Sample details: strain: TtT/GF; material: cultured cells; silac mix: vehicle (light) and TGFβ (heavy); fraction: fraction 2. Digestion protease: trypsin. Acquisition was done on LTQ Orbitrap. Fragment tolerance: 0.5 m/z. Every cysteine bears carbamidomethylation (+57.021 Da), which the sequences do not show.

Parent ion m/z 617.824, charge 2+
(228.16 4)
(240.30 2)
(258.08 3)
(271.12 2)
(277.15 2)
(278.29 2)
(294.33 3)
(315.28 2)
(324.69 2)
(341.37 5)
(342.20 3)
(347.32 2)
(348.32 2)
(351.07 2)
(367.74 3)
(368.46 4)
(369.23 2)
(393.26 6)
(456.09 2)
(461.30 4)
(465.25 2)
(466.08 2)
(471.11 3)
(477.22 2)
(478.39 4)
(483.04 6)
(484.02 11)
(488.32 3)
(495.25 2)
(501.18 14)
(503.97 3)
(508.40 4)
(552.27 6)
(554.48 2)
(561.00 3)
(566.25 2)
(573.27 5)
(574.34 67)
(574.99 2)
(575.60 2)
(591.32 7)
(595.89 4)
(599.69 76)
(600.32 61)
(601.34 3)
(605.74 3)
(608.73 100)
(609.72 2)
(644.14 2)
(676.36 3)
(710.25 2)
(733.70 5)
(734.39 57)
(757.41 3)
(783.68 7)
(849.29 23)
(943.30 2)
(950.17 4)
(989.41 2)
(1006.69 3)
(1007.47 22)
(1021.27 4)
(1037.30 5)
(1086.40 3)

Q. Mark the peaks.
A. y(2) 294.33, y(3) 393.26, y(4) 508.40, y(6) 734.39, y(6)++ 367.74, y(7) 849.29, y(9) 1007.47, b(2) 228.16, b(5) 501.18, y(9)-H2O 989.41, b(7)-NH3 710.25, precursor-H2O++ 608.73

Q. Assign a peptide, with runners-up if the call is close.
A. LNGTDPEDVIR[+6.0201]
Confidence: confident

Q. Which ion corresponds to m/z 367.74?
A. For m/z 367.74, the assignment is y(6)++: the last 6 residues (PEDVIR), charge 2+.

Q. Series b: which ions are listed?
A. b2 and b5.